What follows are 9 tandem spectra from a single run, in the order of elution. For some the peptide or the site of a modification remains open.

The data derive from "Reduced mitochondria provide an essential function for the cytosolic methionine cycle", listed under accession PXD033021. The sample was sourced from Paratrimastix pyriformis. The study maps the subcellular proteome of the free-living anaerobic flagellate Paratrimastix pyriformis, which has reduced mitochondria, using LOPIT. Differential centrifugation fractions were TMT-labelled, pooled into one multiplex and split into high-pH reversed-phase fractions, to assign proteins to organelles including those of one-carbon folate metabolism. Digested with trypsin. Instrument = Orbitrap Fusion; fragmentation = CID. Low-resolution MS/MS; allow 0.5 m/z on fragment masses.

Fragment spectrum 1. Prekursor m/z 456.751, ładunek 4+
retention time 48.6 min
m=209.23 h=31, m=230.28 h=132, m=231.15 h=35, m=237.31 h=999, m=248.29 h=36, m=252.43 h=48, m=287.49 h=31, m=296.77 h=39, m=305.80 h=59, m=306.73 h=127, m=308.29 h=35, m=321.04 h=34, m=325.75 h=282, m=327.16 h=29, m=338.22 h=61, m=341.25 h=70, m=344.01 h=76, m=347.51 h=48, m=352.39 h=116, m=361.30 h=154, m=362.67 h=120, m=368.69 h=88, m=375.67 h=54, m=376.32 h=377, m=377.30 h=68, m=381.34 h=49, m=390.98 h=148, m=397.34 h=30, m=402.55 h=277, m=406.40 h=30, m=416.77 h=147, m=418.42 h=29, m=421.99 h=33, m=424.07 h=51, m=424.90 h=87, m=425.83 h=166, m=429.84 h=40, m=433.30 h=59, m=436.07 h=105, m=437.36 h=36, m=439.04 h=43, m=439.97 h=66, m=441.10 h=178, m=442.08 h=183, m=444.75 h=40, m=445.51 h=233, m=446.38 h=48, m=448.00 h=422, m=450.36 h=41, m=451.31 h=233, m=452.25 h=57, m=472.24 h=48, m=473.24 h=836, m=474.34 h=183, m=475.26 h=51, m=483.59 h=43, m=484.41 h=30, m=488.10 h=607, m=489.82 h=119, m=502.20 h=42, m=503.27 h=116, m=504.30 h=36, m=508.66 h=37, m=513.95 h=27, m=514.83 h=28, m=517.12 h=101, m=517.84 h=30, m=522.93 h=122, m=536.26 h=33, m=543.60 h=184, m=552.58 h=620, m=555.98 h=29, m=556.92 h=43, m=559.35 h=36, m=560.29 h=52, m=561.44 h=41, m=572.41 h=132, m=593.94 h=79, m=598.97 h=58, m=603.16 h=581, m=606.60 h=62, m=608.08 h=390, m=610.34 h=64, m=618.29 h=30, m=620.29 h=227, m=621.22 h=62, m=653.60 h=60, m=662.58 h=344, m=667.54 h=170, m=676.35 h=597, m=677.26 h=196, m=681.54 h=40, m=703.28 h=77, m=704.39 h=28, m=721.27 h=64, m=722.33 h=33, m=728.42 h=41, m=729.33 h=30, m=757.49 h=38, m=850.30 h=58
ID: (tmt)-NQ(deam)FTEGHVAHPK(tmt) - speculative / (tmt)-N(deam)QFTEGHVAHPK(tmt) - speculative
Peak identities under the best match: y1 (376.32); y3 (610.34); y4 (681.54); y5(2+) (390.98); y6(3+) (306.73); y7(2+) (488.10); y7(3+) (325.75); y8(2+) (552.58); y8(3+) (368.69); y9(2+) (603.16); y9(3+) (402.55); b3 (620.29); b4 (721.27); b5 (850.30); b7(2+) (522.93); b8(2+) (572.41); b9(2+) (608.08); y2(2+) or b2(2+) (237.31); y2 or b2 (473.24); b10-18(2+) or y10-18(2+) (667.54); y10(2+) or b10(2+) (676.35); y1 13C (377.30); b3 13C (621.22); b4 13C (722.33)

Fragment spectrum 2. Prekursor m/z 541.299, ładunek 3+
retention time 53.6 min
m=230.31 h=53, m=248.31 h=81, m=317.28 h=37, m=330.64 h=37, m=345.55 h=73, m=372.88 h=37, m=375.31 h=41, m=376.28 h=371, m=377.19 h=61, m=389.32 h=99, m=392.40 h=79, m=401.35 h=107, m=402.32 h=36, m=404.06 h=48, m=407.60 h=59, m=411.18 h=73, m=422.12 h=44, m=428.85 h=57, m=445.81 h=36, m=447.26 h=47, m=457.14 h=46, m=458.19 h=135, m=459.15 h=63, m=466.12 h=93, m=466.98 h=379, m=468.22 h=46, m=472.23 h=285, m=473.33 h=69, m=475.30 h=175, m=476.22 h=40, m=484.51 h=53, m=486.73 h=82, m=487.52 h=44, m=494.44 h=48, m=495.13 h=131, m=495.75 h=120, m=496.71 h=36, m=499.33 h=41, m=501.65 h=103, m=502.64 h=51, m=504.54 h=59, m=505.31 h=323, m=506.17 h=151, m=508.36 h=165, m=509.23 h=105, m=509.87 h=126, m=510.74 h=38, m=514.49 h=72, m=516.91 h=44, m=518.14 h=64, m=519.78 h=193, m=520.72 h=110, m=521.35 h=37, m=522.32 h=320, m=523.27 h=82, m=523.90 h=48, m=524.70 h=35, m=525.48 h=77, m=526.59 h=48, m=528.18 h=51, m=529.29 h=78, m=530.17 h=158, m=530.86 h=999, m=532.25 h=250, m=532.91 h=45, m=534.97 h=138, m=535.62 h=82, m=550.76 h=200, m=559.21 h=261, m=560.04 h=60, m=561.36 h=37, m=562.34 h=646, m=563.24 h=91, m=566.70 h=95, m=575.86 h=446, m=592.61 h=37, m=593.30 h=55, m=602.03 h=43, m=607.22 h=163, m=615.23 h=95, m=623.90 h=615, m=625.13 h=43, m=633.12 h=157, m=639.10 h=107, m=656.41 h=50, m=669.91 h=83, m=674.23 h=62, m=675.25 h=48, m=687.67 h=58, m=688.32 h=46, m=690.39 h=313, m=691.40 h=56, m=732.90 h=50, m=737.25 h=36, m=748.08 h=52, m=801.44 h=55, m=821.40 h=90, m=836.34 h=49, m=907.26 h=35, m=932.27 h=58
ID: NK(tmt)PTMMGAGEK(tmt) - firm
Peak identities: y1 (376.28); y2 (505.31); y3 (562.34); y5 (690.39); y6 (821.40); y6(2+) (411.18); y9(2+) (575.86); b2 (472.23); b5 (801.44); b5(2+) (401.35); b6(2+) (466.98); b7(2+) (495.13); b8(2+) (530.86); b9(2+) (559.21); b10(2+) (623.90); prec-18(3+) (535.62); y1 13C (377.19); b2 13C (473.33); y3 13C (563.24); y5 13C (691.40)

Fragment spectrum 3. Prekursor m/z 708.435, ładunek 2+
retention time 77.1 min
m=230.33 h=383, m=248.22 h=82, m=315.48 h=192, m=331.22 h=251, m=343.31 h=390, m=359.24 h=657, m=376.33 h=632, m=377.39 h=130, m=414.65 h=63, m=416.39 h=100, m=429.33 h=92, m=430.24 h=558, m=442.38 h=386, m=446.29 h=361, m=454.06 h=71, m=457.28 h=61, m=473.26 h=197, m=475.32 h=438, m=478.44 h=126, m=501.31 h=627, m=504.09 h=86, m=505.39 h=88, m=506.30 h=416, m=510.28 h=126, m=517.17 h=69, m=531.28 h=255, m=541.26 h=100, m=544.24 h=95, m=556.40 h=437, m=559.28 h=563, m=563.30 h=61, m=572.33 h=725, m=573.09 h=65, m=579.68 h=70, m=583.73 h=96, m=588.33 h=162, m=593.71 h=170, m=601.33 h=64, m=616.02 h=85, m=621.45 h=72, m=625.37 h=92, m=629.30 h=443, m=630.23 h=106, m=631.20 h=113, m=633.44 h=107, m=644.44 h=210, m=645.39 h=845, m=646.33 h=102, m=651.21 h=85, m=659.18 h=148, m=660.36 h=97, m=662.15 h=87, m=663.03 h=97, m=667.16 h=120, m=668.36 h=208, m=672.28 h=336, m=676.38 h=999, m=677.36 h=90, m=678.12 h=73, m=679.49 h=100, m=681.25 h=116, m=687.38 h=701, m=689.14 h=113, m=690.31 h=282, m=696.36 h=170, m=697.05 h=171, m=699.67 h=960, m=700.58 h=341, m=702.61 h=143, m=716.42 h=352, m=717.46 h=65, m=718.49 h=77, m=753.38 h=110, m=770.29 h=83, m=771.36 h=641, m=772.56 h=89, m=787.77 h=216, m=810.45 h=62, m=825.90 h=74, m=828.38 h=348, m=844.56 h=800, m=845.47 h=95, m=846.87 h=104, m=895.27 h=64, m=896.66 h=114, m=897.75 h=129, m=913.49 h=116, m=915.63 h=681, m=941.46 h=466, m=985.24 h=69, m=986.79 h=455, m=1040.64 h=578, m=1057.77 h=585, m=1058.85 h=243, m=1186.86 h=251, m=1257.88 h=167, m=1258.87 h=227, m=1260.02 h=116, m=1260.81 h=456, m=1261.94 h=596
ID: (tmt)-EAAAGAAGLVK(tmt) - firm
Peak identities: y1 (376.33); y2 (475.32); y3 (588.33); y4 (645.39); y5 (716.42); y7 (844.56); y8 (915.63); y9 (986.79); y10 (1057.77); b1 (359.24); b2 (430.24); b3 (501.31); b4 (572.33); b5 (629.30); b7 (771.36); b8 (828.38); b9 (941.46); b10 (1040.64); y2-18 (457.28); b7-18 (753.38); b8-18 (810.45); a1 (331.22); a3 (473.26); a5 (601.33); prec-18(2+) (699.67); y1 13C (377.39); b5 13C (630.23); y4 13C (646.33); y5 13C (717.46); y7 13C (845.47); y10 13C (1058.85)

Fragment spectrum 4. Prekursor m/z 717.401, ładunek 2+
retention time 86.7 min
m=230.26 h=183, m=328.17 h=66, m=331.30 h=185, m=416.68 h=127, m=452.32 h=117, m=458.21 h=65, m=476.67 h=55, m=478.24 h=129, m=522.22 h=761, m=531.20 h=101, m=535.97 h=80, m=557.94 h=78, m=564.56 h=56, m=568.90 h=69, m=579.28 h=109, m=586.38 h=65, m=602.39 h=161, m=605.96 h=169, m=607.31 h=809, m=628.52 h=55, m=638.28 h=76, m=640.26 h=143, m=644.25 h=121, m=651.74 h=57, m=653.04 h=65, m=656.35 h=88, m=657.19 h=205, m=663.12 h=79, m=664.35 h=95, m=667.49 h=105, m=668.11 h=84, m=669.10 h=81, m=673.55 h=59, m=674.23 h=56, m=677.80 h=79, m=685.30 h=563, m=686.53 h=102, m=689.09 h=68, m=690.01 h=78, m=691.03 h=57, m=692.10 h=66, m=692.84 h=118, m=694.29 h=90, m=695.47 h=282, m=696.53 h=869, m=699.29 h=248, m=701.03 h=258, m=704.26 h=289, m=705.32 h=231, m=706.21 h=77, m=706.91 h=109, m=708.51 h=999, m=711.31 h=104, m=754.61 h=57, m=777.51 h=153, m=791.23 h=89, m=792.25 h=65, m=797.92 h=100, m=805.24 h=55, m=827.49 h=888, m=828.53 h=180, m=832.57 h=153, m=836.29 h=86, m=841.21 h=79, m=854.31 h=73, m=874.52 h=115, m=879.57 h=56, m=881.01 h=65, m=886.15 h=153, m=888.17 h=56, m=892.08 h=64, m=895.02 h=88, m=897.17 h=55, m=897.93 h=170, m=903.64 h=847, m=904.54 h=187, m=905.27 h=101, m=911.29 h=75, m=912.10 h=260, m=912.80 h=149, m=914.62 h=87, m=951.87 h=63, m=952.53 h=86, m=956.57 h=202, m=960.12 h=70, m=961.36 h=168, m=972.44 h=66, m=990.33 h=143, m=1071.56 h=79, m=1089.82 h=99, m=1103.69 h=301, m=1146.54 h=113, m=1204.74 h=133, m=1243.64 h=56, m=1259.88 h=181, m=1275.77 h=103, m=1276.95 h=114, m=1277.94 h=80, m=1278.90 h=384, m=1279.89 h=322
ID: (tmt)-TFQ(deam)PQASVGLR - firm
Peak identities: y5 (531.20); y6 (602.39); y8 (827.49); y9 (956.57); y10 (1103.69); b1 (331.30); b2 (478.24); b3 (607.31); b4 (704.26); b5 (832.57); b6 (903.64); b8 (1089.82); b9 (1146.54); b10 (1259.88); y3-17 (328.17); b7-18 (972.44); b8-18 (1071.56); a3 (579.28); prec-18(2+) (708.51); y8 13C (828.53); b6 13C (904.54)

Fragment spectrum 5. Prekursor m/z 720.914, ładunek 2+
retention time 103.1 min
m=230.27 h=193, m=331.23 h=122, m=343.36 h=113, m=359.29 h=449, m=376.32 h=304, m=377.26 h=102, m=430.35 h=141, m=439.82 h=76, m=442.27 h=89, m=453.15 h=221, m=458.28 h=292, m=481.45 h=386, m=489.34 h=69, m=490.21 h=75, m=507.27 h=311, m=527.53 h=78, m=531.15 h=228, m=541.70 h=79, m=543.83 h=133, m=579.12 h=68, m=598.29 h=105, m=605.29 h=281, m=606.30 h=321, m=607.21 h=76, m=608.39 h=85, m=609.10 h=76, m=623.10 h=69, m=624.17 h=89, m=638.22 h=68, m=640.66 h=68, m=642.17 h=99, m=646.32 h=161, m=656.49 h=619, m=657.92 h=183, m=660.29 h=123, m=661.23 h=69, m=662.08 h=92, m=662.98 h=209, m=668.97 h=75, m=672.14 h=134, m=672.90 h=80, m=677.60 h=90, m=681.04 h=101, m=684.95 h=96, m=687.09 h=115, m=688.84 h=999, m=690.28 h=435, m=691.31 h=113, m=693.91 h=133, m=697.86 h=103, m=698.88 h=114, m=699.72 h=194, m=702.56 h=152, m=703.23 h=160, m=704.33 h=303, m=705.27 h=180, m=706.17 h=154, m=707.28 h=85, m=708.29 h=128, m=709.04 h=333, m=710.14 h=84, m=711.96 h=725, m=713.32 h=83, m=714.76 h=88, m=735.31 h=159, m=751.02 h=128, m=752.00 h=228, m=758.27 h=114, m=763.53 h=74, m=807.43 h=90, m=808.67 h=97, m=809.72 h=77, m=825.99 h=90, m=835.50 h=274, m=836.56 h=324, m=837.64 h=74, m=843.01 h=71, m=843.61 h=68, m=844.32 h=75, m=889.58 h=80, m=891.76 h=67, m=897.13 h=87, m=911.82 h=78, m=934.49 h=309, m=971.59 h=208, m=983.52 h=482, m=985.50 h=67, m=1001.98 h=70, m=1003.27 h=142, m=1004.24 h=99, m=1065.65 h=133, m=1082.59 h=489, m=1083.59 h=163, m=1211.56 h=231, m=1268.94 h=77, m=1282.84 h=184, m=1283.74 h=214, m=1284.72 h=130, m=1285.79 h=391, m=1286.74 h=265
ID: (tmt)-Q(deam)VFTEVMK(tmt) - firm
Peak identities: y1 (376.32); y2 (507.27); y3 (606.30); y4 (735.31); y5 (836.56); y6 (983.52); y7 (1082.59); y7(2+) (541.70); b1 (359.29); b2 (458.28); b3 (605.29); b5 (835.50); b6 (934.49); y2-18 (489.34); y2-17 (490.21); a1 (331.23); a2 (430.35); a5 (807.43); b7 or y7-17 (1065.65); prec-18(2+) (711.96); y1 13C (377.26); y3 13C (607.21); y5 13C (837.64); y7 13C (1083.59)

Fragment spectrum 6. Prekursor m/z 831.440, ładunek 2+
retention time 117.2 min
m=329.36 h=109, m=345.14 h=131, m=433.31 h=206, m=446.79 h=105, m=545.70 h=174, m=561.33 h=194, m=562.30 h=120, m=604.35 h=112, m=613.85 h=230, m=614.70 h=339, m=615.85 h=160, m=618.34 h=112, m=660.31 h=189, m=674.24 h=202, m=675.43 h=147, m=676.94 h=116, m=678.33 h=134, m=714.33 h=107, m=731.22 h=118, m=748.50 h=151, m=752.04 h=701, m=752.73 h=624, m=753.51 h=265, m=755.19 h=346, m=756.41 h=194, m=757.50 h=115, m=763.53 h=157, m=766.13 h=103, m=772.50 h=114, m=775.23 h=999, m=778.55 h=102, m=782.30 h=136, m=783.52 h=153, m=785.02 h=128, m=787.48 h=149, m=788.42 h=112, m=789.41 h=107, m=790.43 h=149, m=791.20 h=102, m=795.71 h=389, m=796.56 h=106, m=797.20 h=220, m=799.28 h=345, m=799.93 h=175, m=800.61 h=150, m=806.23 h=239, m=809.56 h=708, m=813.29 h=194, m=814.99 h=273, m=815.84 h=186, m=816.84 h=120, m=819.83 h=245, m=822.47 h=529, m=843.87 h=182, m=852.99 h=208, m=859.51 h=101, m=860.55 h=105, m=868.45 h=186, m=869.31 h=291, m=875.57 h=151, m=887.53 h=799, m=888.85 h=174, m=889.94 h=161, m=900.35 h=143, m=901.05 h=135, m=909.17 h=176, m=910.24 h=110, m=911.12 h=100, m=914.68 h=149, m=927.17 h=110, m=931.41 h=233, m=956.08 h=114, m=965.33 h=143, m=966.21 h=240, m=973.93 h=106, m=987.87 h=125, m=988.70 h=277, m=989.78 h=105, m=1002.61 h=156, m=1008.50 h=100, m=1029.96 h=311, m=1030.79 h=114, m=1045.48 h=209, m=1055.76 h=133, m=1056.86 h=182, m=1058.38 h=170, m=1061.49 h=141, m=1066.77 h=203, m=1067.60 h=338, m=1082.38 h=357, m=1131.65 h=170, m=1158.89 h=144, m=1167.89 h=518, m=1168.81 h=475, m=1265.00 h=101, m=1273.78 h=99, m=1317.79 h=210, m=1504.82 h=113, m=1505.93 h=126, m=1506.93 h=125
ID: (tmt)-DWEDGVLTGATLR - firm
Peak identities: y6 (618.34); y7 (731.22); y9 (887.53); y10 (1002.61); y11 (1131.65); y12 (1317.79); b1 (345.14); b3 (660.31); b4 (775.23); b6 (931.41); b10 (1273.78); prec-18(2+) (822.47)

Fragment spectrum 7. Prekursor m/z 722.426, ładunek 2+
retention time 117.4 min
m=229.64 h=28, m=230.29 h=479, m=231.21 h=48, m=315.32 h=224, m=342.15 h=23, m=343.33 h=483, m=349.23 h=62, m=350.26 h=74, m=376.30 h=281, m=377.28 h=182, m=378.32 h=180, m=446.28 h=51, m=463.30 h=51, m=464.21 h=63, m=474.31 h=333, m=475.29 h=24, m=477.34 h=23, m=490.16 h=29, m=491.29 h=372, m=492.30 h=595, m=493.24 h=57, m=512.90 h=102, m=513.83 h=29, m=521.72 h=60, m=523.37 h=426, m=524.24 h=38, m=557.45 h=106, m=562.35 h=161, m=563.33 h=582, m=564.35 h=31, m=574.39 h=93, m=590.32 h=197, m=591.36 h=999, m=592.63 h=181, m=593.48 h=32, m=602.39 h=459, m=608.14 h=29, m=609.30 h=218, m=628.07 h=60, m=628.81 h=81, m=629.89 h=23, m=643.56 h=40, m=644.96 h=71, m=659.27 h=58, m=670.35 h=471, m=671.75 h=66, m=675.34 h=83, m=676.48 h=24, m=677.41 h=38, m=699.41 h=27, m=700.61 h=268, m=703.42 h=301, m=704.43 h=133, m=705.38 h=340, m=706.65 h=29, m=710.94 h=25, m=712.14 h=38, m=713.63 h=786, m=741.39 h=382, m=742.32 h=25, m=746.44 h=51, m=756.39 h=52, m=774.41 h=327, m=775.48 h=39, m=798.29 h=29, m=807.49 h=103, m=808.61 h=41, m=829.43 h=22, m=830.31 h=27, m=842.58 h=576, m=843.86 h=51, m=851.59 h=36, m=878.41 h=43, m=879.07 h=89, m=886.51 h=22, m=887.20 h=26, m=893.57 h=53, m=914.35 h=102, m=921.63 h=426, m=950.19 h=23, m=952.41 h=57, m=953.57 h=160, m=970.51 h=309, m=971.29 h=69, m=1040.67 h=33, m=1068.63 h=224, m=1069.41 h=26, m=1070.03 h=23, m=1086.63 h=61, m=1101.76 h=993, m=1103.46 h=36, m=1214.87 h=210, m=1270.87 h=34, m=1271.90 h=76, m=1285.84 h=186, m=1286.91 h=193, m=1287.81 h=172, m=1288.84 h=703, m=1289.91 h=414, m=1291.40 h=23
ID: (tmt)-IMQTAFFK(tmt) - firm
Peak identities: y1 (376.30); y2 (523.37); y3 (670.35); y4 (741.39); y5 (842.58); y6 (970.51); y7 (1101.76); b1 (343.33); b2 (474.31); b3 (602.39); b4 (703.42); b5 (774.41); b6 (921.63); b7 (1068.63); y6-17 (953.57); b5-18 (756.39); a1 (315.32); a2 (446.28); a3 (574.39); a5 (746.44); a6 (893.57); prec-18(2+) (713.63); b2 13C (475.29); y2 13C (524.24); b4 13C (704.43); y4 13C (742.32); b5 13C (775.48)

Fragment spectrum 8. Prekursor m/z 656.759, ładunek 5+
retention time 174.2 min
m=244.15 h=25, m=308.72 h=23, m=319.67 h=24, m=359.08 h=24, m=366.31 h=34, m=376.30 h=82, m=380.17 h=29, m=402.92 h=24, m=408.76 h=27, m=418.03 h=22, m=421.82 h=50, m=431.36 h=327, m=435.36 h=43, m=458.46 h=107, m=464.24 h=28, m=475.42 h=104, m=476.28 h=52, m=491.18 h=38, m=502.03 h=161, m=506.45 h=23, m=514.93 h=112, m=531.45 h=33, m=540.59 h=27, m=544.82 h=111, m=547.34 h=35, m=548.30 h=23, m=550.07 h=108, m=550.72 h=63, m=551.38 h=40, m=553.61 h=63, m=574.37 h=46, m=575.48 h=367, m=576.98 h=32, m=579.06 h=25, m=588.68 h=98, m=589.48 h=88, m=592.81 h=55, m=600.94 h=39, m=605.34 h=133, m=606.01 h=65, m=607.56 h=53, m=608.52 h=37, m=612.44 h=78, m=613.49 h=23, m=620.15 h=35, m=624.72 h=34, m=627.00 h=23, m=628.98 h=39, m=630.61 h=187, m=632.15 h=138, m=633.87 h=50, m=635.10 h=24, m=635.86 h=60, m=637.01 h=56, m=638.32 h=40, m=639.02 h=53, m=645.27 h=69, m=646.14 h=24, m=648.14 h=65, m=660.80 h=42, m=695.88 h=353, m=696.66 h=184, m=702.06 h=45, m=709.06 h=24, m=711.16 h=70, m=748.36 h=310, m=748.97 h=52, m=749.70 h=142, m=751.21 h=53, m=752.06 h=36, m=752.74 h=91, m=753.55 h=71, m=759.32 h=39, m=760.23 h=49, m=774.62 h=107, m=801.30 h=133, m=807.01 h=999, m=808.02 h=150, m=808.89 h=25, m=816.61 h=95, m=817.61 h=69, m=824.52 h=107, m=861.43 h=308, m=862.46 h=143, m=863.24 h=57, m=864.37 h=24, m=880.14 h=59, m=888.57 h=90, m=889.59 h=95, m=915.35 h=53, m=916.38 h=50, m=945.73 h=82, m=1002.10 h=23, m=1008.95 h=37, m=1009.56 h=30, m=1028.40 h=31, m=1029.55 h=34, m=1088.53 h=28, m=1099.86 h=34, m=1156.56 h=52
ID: (tmt)-VFASNLPFALNDEQLAGLFNEFHVK(tmt) selected as M+1 - firm
Peak identities: y1 (376.30); y2 (475.42); y3 (612.44); y6(2+) (502.03); y7(2+) (575.48); y8(2+) (632.15); y11(2+) (752.74); y12(2+) (816.61); y12(3+) (544.82); y18(3+) (774.62); y19(3+) (807.01); b3 (547.34); b5 (748.36); b6 (861.43); b6(2+) (431.36); b13(2+) (824.52); y10(2+) or y16-18(3+) (695.88); y5 or b14(2+) (888.57); y3 13C (613.49); b6 13C (862.46)

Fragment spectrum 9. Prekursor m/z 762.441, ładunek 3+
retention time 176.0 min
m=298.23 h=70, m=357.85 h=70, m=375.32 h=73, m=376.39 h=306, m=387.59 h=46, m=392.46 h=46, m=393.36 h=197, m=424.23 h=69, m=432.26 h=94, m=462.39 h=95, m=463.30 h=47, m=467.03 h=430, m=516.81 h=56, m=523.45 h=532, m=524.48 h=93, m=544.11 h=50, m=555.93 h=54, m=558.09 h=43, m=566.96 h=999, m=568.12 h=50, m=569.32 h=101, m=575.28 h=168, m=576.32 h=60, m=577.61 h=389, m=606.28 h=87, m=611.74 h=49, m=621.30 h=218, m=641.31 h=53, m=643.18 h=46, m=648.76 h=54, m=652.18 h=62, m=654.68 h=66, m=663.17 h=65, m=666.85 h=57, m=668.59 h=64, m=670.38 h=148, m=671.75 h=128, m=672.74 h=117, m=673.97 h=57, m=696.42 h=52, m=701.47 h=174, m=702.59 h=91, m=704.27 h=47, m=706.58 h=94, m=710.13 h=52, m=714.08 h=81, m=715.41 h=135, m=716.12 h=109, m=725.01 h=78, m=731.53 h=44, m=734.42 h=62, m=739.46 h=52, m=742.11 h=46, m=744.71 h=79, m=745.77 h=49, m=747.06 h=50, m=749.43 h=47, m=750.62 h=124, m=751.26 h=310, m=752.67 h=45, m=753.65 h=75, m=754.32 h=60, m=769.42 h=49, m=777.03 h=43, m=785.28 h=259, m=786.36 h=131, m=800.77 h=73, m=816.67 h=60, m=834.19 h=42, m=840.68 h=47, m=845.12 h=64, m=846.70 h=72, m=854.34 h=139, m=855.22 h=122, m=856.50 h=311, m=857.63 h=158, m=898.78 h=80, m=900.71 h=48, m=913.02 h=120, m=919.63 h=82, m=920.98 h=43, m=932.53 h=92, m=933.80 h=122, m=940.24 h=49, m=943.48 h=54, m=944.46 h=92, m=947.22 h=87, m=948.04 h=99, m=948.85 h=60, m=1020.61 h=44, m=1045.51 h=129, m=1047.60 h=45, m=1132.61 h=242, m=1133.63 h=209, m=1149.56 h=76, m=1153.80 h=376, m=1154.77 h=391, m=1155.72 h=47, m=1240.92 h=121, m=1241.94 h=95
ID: (tmt)-GDGLAAAFLSPLSPLALSSLR - firm
Peak identities: y3 (375.32); y5 (575.28); y8 (856.50); y9 (943.48); y11 (1153.80); y11(2+) (577.61); y12(2+) (621.30); y14(2+) (751.26); b7 (785.28); b7(2+) (393.36); b8 (932.53); b9 (1045.51); b9(2+) (523.45); b10 (1132.61); b10(2+) (566.96); b12(2+) (671.75); b13(2+) (715.41); b17(2+) (913.02); b11-18(2+) (606.28); b13-18(2+) (706.58); b18-18(2+) (947.22); y5 13C (576.32); b10 13C (1133.63)